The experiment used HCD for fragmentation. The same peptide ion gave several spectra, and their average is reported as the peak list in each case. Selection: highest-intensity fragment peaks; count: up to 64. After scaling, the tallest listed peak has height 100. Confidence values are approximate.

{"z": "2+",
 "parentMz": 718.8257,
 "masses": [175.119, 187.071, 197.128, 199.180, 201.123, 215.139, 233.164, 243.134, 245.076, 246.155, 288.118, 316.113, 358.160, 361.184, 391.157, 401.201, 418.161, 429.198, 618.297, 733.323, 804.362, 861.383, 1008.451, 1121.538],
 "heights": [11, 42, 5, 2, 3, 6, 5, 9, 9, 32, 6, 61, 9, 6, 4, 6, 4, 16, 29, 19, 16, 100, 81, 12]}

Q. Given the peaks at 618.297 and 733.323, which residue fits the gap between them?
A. The difference is 115.026, which corresponds to aspartate (D), residue mass 115.027.

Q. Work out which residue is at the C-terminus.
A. R = arginine.

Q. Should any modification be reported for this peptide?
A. No modification to report.

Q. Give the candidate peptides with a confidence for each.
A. ADELFGADWADAR, 99%

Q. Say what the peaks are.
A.
m/z 175.119: y1
m/z 187.071: b2
m/z 215.139: int EL-CO
m/z 243.134: int EL
m/z 245.076: int DE
m/z 246.155: y2
m/z 288.118: a3
m/z 316.113: b3
m/z 358.160: y6-H2O²⁺
m/z 361.184: y3
m/z 391.157: int FGAD
m/z 401.201: a4
m/z 429.198: b4
m/z 618.297: y5
m/z 733.323: y6
m/z 804.362: y7
m/z 861.383: y8
m/z 1008.451: y9
m/z 1121.538: y10

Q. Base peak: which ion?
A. That peak, m/z 861.383, is y8: the last 8 residues (GADWADAR), charge 1+.

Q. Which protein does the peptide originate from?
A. Deoxyribose-phosphate aldolase (deoC, P0A6L0), residues 219 to 231.